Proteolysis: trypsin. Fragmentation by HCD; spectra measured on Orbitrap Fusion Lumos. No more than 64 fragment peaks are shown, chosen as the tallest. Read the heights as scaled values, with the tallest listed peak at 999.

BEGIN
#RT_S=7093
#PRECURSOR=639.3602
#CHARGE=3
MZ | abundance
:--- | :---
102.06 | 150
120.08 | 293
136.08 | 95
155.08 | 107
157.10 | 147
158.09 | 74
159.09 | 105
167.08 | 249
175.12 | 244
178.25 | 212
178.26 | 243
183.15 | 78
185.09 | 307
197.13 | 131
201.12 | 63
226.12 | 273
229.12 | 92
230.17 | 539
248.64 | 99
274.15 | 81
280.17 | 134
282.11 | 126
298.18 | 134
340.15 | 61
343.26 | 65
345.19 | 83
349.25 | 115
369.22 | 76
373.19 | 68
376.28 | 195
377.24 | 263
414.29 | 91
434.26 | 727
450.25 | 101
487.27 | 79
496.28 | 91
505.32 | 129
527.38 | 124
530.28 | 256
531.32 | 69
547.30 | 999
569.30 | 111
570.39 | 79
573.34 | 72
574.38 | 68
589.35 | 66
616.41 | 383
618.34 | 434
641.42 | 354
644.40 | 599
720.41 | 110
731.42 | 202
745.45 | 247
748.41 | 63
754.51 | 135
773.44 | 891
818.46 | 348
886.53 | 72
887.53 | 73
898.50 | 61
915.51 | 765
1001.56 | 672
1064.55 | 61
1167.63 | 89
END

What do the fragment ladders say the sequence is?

Precursor at m/z 639.3602 and 3+, hence neutral mass 1915.059 Da.

y ions, from the C-terminus, starting at water plus a proton (19.018):
y1 175.12: +156.10 = R
y? 450.25: +275.13 = a gap consistent with F + Q
y? 547.30: +97.05 = P
y? 618.34: +71.04 = A
y? 731.42: +113.08 = L/I
y? 818.46: +87.04 = S
y? 915.51: +97.05 = P
Taking the last y ion from MH+ leaves 1000.56 = residues not identified by this step

In the b series, reading runs from the N-terminus and begins at a proton (1.007):
b1 377.24: +376.23 = F with the terminal +229.16
b2 434.26: +57.02 = G
b3 531.32: +97.06 = P
b4 644.40: +113.08 = L/I
b5 773.44: +129.04 = E
b6 886.53: +113.09 = L/I
b7 1001.56: +115.03 = D

Putting the steps together: (tmt)-FGPLELDPSLAP[275.13]R. This is not a full sequence. Each L may be isoleucine.

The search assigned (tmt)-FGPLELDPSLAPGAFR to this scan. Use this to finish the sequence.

GAF weighs 275.127, for the gap of 275.13.
Total: 1915.041 Da calculated, 1915.059 Da from the precursor.

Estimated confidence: 99%
Annotation: 547.30 y5 | 773.44 b5 | 915.51 y9 | 434.26 b2 | 1001.56 b7 | 644.40 b4 | 230.17 tag ion | 618.34 y6 | 616.41 a4 | 818.46 y8 | 185.09 int(PS) | 120.08 imm(F) | 226.12 int(APG) | 377.24 b1 | 530.28 y5-NH3 | 167.08 int(PS-H2O) | 745.45 a5 | 175.12 y1 | 731.42 y7 | 102.06 imm(E) | 157.10 int(PS-CO) | 298.18 int(PSL) | 280.17 int(PSL-H2O) | 349.25 a1 | 155.08 int(GP) | 450.25 y4 | 229.12 int(LD) | 1167.63 b9-H2O | 274.15 y5++ | 369.22 int(PSLA) | 158.09 y1-NH3 | 887.53 b6 iso1 | 886.53 b6 | 531.32 b3 | 373.19 int(PGAF) | 201.12 int(SL)